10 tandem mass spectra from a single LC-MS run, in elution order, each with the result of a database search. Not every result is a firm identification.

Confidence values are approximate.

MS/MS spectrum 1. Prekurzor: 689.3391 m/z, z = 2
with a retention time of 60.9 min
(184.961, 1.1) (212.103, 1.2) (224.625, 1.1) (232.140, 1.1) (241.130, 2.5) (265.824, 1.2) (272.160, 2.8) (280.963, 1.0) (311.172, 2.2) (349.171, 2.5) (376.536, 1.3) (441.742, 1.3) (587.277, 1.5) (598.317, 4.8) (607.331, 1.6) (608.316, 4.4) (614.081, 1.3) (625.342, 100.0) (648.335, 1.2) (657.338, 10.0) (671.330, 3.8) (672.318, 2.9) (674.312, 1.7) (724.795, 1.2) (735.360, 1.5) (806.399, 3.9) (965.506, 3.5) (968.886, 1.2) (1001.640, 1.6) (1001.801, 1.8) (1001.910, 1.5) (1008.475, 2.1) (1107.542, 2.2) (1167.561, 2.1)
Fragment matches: no ion series assigned
Rank 1: unknown
Precursor neutral mass: 1376.664 Da

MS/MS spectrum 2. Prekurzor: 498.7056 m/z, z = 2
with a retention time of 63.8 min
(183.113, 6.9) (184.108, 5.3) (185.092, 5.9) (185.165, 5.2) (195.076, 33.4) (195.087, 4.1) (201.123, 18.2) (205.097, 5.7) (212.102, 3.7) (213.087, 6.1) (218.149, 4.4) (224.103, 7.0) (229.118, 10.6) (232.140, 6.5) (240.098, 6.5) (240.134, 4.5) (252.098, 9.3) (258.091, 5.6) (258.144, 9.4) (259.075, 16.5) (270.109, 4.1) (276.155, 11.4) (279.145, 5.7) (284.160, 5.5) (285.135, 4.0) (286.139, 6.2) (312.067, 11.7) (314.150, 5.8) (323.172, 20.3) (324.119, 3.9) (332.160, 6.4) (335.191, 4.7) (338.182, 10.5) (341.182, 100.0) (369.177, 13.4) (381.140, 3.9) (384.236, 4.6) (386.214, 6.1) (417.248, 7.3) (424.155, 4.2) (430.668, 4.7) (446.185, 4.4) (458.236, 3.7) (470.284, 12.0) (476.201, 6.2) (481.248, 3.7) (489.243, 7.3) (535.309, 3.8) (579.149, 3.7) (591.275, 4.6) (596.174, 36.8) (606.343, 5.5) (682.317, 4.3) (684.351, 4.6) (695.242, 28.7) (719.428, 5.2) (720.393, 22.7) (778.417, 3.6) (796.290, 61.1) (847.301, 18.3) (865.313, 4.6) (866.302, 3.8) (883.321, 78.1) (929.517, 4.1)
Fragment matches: no ion series assigned
Rank 1: unassigned
Precursor neutral mass: 995.397 Da

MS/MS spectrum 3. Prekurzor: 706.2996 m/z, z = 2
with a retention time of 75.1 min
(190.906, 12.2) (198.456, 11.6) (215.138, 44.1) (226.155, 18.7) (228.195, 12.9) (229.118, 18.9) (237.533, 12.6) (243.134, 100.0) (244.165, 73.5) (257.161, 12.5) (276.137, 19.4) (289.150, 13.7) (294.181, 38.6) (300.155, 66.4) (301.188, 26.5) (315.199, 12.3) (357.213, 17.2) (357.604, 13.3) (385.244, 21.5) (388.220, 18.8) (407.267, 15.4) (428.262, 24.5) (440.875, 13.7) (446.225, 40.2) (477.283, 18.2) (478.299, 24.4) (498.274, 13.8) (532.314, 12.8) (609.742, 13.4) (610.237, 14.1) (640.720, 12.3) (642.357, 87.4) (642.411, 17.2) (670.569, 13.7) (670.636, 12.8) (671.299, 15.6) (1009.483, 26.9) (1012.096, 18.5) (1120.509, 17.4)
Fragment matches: no ion series assigned
Rank 1: unknown
Precursor neutral mass: 1410.585 Da

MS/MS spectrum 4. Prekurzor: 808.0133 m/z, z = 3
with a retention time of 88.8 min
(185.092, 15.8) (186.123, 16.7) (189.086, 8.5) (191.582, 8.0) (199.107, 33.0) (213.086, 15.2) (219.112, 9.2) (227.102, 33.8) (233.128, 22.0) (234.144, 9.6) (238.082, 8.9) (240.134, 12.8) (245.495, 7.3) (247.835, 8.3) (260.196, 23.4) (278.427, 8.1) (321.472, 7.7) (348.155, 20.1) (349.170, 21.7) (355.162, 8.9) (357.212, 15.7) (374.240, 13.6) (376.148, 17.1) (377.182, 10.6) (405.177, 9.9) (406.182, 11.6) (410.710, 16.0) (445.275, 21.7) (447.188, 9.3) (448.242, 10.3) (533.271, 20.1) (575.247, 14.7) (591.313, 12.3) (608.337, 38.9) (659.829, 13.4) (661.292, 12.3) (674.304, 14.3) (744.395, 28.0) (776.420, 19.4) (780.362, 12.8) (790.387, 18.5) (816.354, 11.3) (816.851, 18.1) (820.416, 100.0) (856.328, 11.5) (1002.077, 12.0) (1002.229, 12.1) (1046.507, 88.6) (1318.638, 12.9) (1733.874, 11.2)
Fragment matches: no ion series assigned
Rank 1: no reliable match
Precursor neutral mass: 2421.018 Da

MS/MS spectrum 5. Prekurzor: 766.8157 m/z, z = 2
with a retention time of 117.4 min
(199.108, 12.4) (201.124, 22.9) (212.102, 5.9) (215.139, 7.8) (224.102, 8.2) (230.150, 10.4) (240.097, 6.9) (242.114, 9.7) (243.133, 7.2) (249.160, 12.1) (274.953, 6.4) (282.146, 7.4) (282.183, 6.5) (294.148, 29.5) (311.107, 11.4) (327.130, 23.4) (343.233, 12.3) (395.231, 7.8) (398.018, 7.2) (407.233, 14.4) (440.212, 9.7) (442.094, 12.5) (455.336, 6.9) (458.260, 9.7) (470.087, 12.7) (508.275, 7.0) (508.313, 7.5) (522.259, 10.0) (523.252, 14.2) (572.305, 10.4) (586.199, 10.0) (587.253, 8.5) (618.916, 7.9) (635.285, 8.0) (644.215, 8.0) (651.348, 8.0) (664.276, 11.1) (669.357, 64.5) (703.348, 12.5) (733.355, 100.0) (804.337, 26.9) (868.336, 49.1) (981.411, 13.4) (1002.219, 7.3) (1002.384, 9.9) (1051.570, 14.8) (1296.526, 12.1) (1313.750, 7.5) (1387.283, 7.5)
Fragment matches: no ion series assigned
Rank 1: no reliable match
Precursor neutral mass: 1531.617 Da

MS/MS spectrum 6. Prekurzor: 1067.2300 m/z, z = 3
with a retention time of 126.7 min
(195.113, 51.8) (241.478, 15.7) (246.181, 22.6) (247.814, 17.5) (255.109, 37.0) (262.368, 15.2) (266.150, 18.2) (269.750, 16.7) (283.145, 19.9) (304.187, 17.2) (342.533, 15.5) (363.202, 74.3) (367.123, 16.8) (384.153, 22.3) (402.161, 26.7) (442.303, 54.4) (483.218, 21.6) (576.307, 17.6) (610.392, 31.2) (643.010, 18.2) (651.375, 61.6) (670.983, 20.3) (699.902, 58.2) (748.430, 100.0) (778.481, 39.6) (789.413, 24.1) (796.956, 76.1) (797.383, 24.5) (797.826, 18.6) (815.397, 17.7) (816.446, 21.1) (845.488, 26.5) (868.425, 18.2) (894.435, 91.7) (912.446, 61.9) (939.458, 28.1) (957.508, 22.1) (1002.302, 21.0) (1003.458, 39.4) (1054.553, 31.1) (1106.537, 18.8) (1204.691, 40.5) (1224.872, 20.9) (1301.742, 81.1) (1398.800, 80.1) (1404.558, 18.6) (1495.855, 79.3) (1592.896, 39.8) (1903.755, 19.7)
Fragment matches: no ion series assigned
Rank 1: unidentified
Precursor neutral mass: 3198.668 Da

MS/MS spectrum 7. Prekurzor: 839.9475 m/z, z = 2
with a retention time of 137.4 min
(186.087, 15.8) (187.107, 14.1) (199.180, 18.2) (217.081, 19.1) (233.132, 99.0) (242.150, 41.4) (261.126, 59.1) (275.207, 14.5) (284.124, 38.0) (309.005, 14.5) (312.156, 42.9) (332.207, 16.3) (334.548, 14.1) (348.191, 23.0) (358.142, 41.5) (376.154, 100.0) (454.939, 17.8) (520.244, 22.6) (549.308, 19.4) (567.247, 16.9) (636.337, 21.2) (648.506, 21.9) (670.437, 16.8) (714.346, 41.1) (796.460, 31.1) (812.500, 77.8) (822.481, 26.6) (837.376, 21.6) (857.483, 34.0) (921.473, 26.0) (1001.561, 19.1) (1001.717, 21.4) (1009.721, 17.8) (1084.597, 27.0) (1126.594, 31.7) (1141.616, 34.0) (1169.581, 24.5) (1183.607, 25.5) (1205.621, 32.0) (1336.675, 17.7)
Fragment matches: no ion series assigned
Rank 1: unidentified
Precursor neutral mass: 1677.880 Da
Several fragments fit a peptide of similar m/z: M[Oxidation]IDVGGGIGDISAAM[Oxidation]LK, charge 2, m/z 840.42; its peaks: b2 261.126, b3 376.154, y5 549.308, y6 636.337, y9 921.473, y13 1205.621

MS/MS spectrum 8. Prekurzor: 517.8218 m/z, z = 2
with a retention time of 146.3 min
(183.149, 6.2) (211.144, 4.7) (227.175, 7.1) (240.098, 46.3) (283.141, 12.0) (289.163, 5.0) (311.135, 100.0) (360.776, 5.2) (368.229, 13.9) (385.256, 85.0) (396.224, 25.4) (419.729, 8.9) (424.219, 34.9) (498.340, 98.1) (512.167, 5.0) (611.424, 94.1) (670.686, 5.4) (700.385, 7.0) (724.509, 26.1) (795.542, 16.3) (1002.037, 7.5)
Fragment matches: no ion series assigned
Rank 1: not identified
Precursor neutral mass: 1033.629 Da

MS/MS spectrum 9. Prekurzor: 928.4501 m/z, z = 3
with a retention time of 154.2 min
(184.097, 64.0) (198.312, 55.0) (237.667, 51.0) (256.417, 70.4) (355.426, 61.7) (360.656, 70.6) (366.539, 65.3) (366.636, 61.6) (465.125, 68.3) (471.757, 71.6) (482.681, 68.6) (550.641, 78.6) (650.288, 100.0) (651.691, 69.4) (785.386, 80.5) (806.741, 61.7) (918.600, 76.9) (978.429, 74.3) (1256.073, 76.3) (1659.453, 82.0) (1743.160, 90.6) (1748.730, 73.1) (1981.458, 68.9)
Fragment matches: no ion series assigned
Rank 1: unidentified
Precursor neutral mass: 2782.328 Da

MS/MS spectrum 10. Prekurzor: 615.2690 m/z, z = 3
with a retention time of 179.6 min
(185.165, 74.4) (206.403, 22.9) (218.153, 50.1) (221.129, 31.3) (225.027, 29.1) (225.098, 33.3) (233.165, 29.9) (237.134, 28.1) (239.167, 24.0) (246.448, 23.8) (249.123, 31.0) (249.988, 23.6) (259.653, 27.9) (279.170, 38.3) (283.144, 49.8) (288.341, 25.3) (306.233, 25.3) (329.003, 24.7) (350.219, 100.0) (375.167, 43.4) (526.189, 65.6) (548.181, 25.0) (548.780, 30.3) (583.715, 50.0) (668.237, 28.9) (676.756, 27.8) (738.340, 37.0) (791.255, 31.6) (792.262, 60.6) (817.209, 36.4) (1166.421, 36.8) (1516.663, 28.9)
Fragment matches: no ion series assigned
Rank 1: unassigned
Precursor neutral mass: 1842.785 Da

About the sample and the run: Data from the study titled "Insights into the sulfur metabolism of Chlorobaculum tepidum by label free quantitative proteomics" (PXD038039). Sample origin: Chlorobaculum tepidum TLS. Sample details: material: whole cell lysate; time: 40 hours post incubation. Proteins were proteolysed with trypsin. The fragments were produced by HCD.